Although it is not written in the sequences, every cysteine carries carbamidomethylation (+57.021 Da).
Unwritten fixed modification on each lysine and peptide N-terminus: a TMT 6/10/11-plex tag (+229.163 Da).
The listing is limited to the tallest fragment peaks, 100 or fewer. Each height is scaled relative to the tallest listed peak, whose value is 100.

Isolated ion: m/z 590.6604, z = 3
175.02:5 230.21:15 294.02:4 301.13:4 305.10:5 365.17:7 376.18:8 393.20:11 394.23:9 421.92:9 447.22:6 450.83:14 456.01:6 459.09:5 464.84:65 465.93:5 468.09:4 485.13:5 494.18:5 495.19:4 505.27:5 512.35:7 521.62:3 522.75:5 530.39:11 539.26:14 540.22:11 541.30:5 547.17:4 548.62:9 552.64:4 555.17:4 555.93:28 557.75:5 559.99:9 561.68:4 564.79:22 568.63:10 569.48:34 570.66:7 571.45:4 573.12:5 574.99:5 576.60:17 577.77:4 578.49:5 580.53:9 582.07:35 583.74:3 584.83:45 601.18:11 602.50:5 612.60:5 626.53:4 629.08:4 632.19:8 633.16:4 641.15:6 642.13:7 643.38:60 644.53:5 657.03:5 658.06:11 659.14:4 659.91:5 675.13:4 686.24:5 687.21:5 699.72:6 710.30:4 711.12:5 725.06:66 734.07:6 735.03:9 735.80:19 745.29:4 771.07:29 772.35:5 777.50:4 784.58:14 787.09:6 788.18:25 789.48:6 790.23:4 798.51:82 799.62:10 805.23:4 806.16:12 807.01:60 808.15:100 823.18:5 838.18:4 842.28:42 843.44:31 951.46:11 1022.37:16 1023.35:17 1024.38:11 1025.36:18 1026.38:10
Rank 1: AASAAGNRPLFYFR, high
Mods: only the fixed ones | Molecular formula: C79[13C]4H125N22[15N]O20 | Error: +1.0 ppm | Bonds covered: 10 of 13 | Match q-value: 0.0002 | Protein match: Dip2c protein (Dip2c, B7ZMZ7) | Organism: Mus musculus | Precursor neutral mass: 1768.959 Da | Order not shown by the fragments: A2-A4, G6-N7
What each peak is: 175.02 [y1], 632.19 [y4], 745.29 [y5], 842.28 [y6], 421.92 [y6^2+], 735.80 [y13^2+], 301.13 [b1], 530.39 [b4], 601.18 [b5], 772.35 [b7], 464.84 [b8^2+], 643.38 [b11^2+], 725.06 [b12^2+], 798.51 [b13^2+], 584.83 [prec-18^3+], 633.16 [y4 iso1]

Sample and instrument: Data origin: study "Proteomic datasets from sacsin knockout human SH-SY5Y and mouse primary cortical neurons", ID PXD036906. This one is from Mus musculus. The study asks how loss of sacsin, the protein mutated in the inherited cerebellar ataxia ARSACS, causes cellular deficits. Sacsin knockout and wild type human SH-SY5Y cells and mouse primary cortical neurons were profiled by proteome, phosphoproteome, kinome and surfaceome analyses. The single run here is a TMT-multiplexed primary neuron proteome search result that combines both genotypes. Digestion protease: trypsin. The fragments were produced by CID. MS2 resolution: low (0.5 m/z tolerance).